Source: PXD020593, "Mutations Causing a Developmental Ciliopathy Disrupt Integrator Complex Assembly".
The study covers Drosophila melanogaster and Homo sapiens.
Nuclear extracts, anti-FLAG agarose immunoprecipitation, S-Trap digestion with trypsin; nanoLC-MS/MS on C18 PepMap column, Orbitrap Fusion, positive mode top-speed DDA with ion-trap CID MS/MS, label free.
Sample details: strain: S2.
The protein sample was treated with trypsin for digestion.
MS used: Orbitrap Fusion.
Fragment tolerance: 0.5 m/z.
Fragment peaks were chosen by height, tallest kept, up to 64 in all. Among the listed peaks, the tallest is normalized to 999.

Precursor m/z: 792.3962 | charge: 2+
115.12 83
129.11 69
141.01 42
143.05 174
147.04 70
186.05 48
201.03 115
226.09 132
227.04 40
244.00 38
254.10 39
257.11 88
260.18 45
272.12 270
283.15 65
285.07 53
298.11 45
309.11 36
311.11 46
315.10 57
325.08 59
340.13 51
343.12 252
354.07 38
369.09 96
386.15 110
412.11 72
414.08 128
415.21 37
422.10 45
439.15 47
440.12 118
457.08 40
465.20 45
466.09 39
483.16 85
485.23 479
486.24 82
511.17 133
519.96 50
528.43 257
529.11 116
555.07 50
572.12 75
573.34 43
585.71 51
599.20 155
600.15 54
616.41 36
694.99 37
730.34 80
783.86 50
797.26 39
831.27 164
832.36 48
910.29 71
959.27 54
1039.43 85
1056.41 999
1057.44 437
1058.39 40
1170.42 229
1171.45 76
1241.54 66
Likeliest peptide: AAEAANPQTMNPQLK
How sure: 0.99
Elemental formula: C66H110N20O23S; Share of listed intensity explained: 68%; Backbone bonds with an ion: 11 of 14; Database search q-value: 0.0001; Protein match: Protein associated with topo II related - 1, isoform A (Patr-1, Q9VEN9); Location: 744-758; Species: Drosophila melanogaster; Measured neutral mass: 1582.778 Da; Residues whose order the peaks leave open: P7-Q8, P12-Q13
Peak identities:
115.12,a2
129.11,y1-H2O
143.05,b2
147.04,y1
244.00,a3
254.10,b3-H2O
260.18,y2
272.12,b3
315.10,a4
325.08,b4-H2O
343.12,b4
386.15,a5
414.08,b5
415.21,b5 iso1
485.23,y4
486.24,y4 iso1
511.17,b6-NH3
529.11,y9(2+)
585.71,y10(2+)
599.20,y5
600.15,y5 iso1
730.34,y6
831.27,y7
832.36,y7 iso1
1039.43,y9-NH3
1056.41,y9
1057.44,y9 iso1
1170.42,y10
1171.45,y10 iso1
1241.54,y11